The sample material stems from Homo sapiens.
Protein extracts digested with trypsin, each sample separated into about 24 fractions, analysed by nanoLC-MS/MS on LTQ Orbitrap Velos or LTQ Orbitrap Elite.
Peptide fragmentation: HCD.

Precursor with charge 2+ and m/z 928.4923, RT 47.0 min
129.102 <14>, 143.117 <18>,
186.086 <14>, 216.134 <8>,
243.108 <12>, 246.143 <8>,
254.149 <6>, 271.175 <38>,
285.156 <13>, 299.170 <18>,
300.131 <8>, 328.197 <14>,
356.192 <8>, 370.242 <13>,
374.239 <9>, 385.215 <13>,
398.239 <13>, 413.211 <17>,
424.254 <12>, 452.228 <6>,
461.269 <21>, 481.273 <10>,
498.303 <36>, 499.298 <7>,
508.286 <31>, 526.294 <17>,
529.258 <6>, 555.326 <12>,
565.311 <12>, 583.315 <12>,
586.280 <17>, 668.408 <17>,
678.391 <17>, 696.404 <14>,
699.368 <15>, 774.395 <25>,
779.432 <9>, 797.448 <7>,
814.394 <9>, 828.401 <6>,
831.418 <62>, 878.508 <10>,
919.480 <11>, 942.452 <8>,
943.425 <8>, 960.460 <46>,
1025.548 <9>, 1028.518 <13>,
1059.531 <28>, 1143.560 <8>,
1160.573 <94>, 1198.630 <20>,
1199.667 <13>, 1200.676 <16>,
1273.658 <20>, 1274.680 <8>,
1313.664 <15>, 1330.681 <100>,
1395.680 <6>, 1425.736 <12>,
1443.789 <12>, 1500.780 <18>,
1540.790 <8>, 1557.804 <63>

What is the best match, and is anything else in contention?
GAGIGGLGITVEGPSESKIN
Probability correct: 99%

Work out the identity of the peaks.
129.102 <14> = unassigned, 143.117 <18> = unassigned,
186.086 <14> = b3, 216.134 <8> = internal SK,
243.108 <12> = unassigned, 246.143 <8> = y2,
254.149 <6> = unassigned, 271.175 <38> = a4,
285.156 <13> = internal GIGG, 299.170 <18> = b4,
300.131 <8> = unassigned, 328.197 <14> = a5,
356.192 <8> = b5, 370.242 <13> = unassigned,
374.239 <9> = y3, 385.215 <13> = a6,
398.239 <13> = unassigned, 413.211 <17> = b6,
424.254 <12> = unassigned, 452.228 <6> = unassigned,
461.269 <21> = y4, 481.273 <10> = unassigned,
498.303 <36> = a7, 499.298 <7> = unassigned,
508.286 <31> = b7-H2O, 526.294 <17> = b7,
529.258 <6> = internal PSESK, 555.326 <12> = a8,
565.311 <12> = b8-H2O, 583.315 <12> = b8,
586.280 <17> = unassigned, 668.408 <17> = a9,
678.391 <17> = b9-H2O, 696.404 <14> = b9,
699.368 <15> = unassigned, 774.395 <25> = y7,
779.432 <9> = b10-H2O, 797.448 <7> = b10,
814.394 <9> = y8-NH3, 828.401 <6> = unassigned,
831.418 <62> = y8, 878.508 <10> = b11-H2O,
919.480 <11> = parent-H2O^2+, 942.452 <8> = y9-H2O,
943.425 <8> = y9-NH3, 960.460 <46> = y9,
1025.548 <9> = b12, 1028.518 <13> = unassigned,
1059.531 <28> = y10, 1143.560 <8> = y11-NH3,
1160.573 <94> = y11, 1198.630 <20> = unassigned,
1199.667 <13> = unassigned, 1200.676 <16> = unassigned,
1273.658 <20> = y12, 1274.680 <8> = unassigned,
1313.664 <15> = y13-NH3, 1330.681 <100> = y13,
1395.680 <6> = unassigned, 1425.736 <12> = y14-H2O,
1443.789 <12> = unassigned, 1500.780 <18> = y15,
1540.790 <8> = y16-NH3, 1557.804 <63> = y16